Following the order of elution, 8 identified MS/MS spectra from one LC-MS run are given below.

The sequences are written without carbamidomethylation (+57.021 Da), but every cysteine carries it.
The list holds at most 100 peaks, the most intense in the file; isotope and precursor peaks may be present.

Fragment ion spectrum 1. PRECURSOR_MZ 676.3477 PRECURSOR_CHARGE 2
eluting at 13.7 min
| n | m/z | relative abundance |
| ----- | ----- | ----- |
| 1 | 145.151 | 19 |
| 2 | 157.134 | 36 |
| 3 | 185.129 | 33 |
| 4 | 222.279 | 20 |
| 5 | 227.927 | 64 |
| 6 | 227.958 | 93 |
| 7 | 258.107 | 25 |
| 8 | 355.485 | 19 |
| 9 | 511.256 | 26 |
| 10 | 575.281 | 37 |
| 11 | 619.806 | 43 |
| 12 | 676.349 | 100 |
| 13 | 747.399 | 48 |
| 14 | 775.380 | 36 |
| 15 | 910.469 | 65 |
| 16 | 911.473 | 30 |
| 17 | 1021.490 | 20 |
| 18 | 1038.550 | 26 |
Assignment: LAEQYAKENGTK (90%)
Modified residues: none
Matched intensity: 63%
Backbone bonds with an ion: 4 of 11
Residues the ladder does not order: E3-Q4, A6-K12
Marked peaks:
m/z 747.399: y7
m/z 910.469: y8
m/z 619.806: y11^2
m/z 185.129: b2
m/z 1021.490: y9-NH3
m/z 511.256: y9-NH3^2
m/z 575.281: y10-H2O^2
m/z 157.134: a2
m/z 676.349: precursor^2
m/z 258.107: int(EQ)
m/z 911.473: y8+i

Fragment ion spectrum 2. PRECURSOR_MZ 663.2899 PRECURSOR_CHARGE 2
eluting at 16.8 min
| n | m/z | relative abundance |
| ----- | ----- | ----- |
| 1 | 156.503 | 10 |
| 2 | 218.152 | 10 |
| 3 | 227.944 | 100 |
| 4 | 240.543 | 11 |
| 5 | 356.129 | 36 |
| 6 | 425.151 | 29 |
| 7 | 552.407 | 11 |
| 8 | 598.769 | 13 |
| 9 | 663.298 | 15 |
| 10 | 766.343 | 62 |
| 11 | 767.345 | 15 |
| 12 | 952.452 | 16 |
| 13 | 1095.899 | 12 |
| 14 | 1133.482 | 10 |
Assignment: EPM(+15.99)SVSSDQMAK (90%)
Modified residues: oxidation on M3
Matched intensity: 43%
Backbone bonds with an ion: 4 of 11
Residues the ladder does not order: P2-M3, S4-V5, S6-M10, A11-K12
Marked peaks:
m/z 218.152: y2
m/z 766.343: y7
m/z 952.452: y9
m/z 598.769: y11^2
m/z 356.129: b3-H2O
m/z 767.345: y7+i

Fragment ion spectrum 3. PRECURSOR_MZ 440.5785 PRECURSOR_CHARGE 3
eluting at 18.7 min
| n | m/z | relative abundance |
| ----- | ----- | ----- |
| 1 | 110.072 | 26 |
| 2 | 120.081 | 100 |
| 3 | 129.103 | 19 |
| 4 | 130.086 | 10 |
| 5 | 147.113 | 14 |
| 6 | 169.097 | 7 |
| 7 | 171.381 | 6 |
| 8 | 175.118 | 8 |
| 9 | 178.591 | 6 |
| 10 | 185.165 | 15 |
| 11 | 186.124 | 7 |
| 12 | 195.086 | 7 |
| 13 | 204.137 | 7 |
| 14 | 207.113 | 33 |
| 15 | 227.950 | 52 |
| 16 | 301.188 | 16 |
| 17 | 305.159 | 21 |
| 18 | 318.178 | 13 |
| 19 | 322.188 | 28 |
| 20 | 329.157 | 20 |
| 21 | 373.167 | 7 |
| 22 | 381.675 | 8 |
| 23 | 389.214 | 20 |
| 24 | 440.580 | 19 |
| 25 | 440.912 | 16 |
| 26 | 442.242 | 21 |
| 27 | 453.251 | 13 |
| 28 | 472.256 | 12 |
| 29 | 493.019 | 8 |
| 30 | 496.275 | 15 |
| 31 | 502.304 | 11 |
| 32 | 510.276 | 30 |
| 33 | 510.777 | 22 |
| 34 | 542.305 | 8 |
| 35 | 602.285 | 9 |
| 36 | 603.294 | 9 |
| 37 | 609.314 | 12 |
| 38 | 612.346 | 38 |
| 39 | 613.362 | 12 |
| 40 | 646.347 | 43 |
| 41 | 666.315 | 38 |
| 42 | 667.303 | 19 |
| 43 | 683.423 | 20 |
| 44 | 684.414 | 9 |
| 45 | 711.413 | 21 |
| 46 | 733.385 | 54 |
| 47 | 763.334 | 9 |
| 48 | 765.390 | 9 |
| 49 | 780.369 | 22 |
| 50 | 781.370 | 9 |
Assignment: RGDIIGVHGNPGK (99%)
Modified residues: none
Matched intensity: 39%
Backbone bonds with an ion: 10 of 12
Residues the ladder does not order: R1-D3
Marked peaks:
m/z 147.113: y1
m/z 204.137: y2
m/z 301.188: y3
m/z 472.256: y5
m/z 609.314: y6
m/z 305.159: y6^2
m/z 765.390: y8
m/z 329.157: b3
m/z 442.242: b4
m/z 612.346: b6
m/z 711.413: b7
m/z 453.251: b9^2
m/z 510.276: b10^2
m/z 129.103: y1-H2O
m/z 130.086: y1-NH3
m/z 186.124: y2-H2O
m/z 683.423: a7
m/z 440.580: precursor^3
m/z 110.072: immonium H
m/z 440.912: precursor^3+i
m/z 510.777: b10^2+i

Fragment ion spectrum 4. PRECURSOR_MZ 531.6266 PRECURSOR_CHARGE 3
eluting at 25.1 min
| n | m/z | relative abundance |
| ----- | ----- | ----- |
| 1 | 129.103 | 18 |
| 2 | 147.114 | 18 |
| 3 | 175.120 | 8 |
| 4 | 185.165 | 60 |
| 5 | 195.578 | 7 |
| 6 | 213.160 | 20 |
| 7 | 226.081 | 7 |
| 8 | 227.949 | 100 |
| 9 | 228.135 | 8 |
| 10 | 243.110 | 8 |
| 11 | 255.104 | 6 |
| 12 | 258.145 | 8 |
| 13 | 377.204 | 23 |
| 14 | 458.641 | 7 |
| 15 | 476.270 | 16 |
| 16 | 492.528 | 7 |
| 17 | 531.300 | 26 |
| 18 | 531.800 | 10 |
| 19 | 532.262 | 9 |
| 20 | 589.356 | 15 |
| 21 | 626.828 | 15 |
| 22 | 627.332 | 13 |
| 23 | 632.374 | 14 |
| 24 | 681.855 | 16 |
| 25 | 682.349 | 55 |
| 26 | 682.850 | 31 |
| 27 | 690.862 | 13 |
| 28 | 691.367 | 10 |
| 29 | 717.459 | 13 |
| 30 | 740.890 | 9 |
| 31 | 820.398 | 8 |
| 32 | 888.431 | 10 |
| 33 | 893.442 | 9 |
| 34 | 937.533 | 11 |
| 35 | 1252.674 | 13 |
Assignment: IVQNSNGYKIVTEK (99%)
Modified residues: none
Matched intensity: 62%
Backbone bonds with an ion: 8 of 13
Residues the ladder does not order: I1-V2, N4-N6, G7-Y8, T12-E13
Marked peaks:
m/z 147.114: y1
m/z 377.204: y3
m/z 476.270: y4
m/z 589.356: y5
m/z 717.459: y6
m/z 937.533: y8
m/z 1252.674: y11
m/z 626.828: y11^2
m/z 690.862: y12^2
m/z 213.160: b2
m/z 129.103: y1-H2O
m/z 258.145: y2-H2O
m/z 681.855: y12-H2O^2
m/z 682.349: y12-NH3^2
m/z 185.165: a2
m/z 228.135: int(VQ)
m/z 243.110: int(QN)
m/z 627.332: y11^2+i
m/z 682.850: y12-NH3^2+i
m/z 691.367: y12^2+i

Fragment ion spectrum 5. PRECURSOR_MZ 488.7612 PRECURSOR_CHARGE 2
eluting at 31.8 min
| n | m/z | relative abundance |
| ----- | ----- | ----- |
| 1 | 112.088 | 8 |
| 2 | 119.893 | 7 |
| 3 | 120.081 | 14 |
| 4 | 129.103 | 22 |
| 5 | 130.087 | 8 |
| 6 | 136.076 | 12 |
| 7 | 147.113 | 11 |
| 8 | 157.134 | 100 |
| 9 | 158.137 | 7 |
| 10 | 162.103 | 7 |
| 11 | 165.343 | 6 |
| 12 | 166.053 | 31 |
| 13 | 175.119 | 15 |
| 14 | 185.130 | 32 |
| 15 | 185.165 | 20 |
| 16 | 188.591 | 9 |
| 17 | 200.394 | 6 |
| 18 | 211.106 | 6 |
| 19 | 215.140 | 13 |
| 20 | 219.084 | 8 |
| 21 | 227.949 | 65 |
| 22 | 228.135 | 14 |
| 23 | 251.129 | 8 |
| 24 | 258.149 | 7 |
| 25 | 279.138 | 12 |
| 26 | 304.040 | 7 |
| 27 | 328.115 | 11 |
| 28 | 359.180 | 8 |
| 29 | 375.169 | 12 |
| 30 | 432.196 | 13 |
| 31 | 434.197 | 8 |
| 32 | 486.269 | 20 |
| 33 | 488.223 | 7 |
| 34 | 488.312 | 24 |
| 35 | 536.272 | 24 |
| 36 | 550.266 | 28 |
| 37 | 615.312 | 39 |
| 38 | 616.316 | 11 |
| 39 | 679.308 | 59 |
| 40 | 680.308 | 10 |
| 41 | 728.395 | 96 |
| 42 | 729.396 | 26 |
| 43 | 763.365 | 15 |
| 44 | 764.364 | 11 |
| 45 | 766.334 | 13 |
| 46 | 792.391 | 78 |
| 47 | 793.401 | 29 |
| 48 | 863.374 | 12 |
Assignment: AILEDM(+15.99)IR (98%)
Modified residues: oxidation on M6
Matched intensity: 55%
Backbone bonds with an ion: 4 of 7
Residues the ladder does not order: A1-I2, D5-I7
Marked peaks:
m/z 175.119: y1
m/z 550.266: y4
m/z 679.308: y5
m/z 792.391: y6
m/z 185.130: b2
m/z 486.269: y4-CH4SO
m/z 615.312: y5-CH4SO
m/z 728.395: y6-CH4SO
m/z 157.134: a2
m/z 112.088: immonium R-NH3
m/z 158.137: a2+i
m/z 616.316: y5-CH4SO+i
m/z 680.308: y5+i
m/z 729.396: y6-CH4SO+i
m/z 793.401: y6+i

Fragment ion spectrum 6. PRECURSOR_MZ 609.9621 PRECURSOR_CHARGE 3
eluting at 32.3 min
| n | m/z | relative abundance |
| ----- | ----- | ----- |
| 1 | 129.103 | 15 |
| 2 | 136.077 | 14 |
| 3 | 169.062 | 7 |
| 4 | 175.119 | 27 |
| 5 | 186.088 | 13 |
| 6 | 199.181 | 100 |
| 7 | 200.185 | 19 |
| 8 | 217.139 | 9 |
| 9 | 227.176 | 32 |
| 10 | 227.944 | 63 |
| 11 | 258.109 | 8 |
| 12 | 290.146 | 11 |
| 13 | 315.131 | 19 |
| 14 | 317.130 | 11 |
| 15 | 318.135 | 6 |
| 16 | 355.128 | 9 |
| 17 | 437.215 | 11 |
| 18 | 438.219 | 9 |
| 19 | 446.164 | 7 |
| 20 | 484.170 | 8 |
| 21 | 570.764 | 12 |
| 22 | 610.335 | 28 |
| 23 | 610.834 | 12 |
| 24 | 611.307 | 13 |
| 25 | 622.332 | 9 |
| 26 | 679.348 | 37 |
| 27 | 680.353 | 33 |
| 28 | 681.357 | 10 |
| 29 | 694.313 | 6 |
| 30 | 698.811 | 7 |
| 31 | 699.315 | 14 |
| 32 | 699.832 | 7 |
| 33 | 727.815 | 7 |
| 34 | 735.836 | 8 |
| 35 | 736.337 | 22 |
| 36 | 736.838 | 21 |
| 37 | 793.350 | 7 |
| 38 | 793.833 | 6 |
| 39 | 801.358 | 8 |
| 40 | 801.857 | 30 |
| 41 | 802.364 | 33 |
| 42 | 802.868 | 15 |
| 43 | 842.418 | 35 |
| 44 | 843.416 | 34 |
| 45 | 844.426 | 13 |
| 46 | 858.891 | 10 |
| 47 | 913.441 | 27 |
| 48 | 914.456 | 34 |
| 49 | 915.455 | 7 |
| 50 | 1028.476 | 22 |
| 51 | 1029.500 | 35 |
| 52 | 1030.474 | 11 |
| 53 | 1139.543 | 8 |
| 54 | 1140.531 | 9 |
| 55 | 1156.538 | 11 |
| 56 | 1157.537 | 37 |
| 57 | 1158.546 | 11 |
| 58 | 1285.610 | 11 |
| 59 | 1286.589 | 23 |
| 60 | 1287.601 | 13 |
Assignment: IIMGQEQDAYGGKFDR (99%)
Modified residues: none
Matched intensity: 45%
Backbone bonds with an ion: 10 of 15
Residues the ladder does not order: G4-E6, D8-A9, G12-K13
Marked peaks:
m/z 175.119: y1
m/z 290.146: y2
m/z 437.215: y3
m/z 622.332: y5
m/z 679.348: y6
m/z 842.418: y7
m/z 1028.476: y9
m/z 1156.538: y10
m/z 735.836: y13^2
m/z 801.358: y14^2
m/z 227.176: b2
m/z 698.811: y12-NH3^2
m/z 199.181: a2
m/z 186.088: int(GQ)
m/z 258.109: int(QE)
m/z 315.131: int(GQE)
m/z 317.130: int(MGQ)
m/z 136.077: immonium Y
m/z 200.185: a2+i
m/z 680.353: y6+i
m/z 681.357: y6+2i
m/z 843.416: y7+i
m/z 844.426: y7+2i

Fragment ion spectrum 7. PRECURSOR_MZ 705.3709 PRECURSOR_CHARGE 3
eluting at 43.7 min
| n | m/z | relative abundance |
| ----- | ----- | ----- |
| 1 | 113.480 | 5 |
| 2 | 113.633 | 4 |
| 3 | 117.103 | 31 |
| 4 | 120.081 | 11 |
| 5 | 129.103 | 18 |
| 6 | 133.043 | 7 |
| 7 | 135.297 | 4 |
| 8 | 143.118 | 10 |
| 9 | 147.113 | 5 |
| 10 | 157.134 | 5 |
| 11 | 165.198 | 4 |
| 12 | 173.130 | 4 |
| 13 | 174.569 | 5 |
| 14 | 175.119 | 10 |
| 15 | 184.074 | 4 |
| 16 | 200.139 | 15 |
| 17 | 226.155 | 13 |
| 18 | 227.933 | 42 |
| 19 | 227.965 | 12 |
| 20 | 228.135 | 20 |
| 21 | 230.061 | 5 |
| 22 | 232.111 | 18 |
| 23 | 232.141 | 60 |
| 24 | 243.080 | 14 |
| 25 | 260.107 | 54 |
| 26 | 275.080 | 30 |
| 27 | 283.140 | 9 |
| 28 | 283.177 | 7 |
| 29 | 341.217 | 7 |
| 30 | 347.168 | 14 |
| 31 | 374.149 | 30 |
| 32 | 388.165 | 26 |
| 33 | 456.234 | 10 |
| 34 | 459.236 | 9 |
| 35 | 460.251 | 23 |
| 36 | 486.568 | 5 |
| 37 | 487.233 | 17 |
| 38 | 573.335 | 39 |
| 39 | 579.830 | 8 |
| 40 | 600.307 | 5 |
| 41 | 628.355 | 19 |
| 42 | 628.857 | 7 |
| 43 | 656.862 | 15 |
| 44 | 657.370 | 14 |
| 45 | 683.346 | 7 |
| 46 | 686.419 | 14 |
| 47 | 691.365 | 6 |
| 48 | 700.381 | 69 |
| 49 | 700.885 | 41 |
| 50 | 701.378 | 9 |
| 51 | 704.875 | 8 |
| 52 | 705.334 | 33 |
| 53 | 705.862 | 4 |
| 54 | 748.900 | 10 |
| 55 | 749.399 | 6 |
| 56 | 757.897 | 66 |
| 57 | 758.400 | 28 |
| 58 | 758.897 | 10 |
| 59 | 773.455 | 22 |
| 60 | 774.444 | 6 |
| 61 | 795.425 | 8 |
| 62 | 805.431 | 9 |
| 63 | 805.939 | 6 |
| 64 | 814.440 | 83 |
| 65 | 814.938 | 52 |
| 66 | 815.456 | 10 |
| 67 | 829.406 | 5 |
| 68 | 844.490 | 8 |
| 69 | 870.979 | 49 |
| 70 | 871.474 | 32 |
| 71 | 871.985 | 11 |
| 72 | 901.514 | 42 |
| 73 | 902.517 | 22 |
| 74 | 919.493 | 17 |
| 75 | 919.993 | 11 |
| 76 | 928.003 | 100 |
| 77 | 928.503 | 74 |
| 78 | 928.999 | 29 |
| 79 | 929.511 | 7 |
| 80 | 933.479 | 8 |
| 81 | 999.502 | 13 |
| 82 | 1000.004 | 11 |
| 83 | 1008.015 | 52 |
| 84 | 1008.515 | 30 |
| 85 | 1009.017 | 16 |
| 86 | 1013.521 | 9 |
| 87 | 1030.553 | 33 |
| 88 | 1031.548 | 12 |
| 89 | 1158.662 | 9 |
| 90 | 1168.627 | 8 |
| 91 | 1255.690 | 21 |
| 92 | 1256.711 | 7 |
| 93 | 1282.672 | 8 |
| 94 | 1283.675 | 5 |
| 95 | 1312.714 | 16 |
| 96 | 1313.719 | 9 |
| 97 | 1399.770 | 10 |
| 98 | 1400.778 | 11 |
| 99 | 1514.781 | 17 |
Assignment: VCNLIDSGPKEGASILLDGR (99%)
Modified residues: only the fixed ones
Matched intensity: 81%
Backbone bonds with an ion: 19 of 19
Residues the ladder does not order: none
Marked peaks:
m/z 175.119: y1
m/z 232.141: y2
m/z 347.168: y3
m/z 460.251: y4
m/z 573.335: y5
m/z 686.419: y6
m/z 773.455: y7
m/z 844.490: y8
m/z 901.514: y9
m/z 1030.553: y10
m/z 1158.662: y11
m/z 579.830: y11^2
m/z 1255.690: y12
m/z 628.355: y12^2
m/z 1312.714: y13
m/z 656.862: y13^2
m/z 1399.770: y14
m/z 700.381: y14^2
m/z 1514.781: y15
m/z 757.897: y15^2
m/z 814.440: y16^2
m/z 870.979: y17^2
m/z 928.003: y18^2
m/z 1008.015: y19^2
m/z 260.107: b2
m/z 374.149: b3
m/z 487.233: b4
m/z 1013.521: y10-NH3
m/z 748.900: y15-H2O^2
m/z 805.431: y16-H2O^2
m/z 919.493: y18-NH3^2
m/z 999.502: y19-NH3^2
m/z 933.479: b18-NH3^2
m/z 232.111: a2
m/z 459.236: a4
m/z 200.139: int(NL-CO)
m/z 226.155: int(PK)
m/z 228.135: int(NL)
m/z 275.080: int(CN)
m/z 283.177: int(GPK)
m/z 341.217: int(NLI)
m/z 388.165: int(CNL)
m/z 133.043: immonium C(cam)
m/z 628.857: y12^2+i
m/z 657.370: y13^2+i
m/z 700.885: y14^2+i
m/z 749.399: y15-H2O^2+i
m/z 758.400: y15^2+i
m/z 758.897: y15^2+2i
m/z 805.939: y16-H2O^2+i
m/z 814.938: y16^2+i
m/z 871.474: y17^2+i
m/z 902.517: y9+i
m/z 919.993: y18-NH3^2+i
m/z 928.503: y18^2+i
m/z 928.999: y18^2+2i
m/z 1000.004: y19-NH3^2+i
m/z 1008.515: y19^2+i
m/z 1009.017: y19^2+2i
m/z 1031.548: y10+i
m/z 1313.719: y13+i
m/z 1400.778: y14+i

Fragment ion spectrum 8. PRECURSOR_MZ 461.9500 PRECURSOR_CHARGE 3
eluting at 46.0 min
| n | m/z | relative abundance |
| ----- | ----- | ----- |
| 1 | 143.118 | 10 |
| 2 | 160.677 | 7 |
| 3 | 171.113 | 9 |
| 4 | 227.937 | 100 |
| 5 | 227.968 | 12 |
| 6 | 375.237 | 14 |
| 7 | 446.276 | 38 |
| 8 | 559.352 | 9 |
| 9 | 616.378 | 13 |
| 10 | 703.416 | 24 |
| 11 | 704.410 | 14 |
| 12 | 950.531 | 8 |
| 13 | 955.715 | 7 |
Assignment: VAIIGAGVSGLASIR (90%)
Modified residues: none
Matched intensity: 44%
Backbone bonds with an ion: 6 of 14
Residues the ladder does not order: V1-A2, I3-V8, S13-R15
Marked peaks:
m/z 375.237: y3
m/z 446.276: y4
m/z 559.352: y5
m/z 616.378: y6
m/z 703.416: y7
m/z 171.113: b2
m/z 143.118: a2

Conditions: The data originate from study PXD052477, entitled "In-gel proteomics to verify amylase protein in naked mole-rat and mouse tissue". Species listed for the study: Mus musculus and Heterocephalus glaber. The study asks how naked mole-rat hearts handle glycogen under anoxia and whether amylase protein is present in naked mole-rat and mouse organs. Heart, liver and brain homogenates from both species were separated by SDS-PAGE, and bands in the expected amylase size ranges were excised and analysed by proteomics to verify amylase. Tissue homogenized in RIPA, SDS-PAGE, gel bands (22-65 kDa) excised, reduced, alkylated, trypsin digested, StageTip cleanup; nanoLC C18 on Orbitrap Exploris 480 with FAIMS (-40/-60 V), DDA top 12. Sample details: extract: in-gel tryptic digest. The enzyme used for digestion was trypsin. Acquisition details: instrument Orbitrap Exploris 480, fragmentation HCD.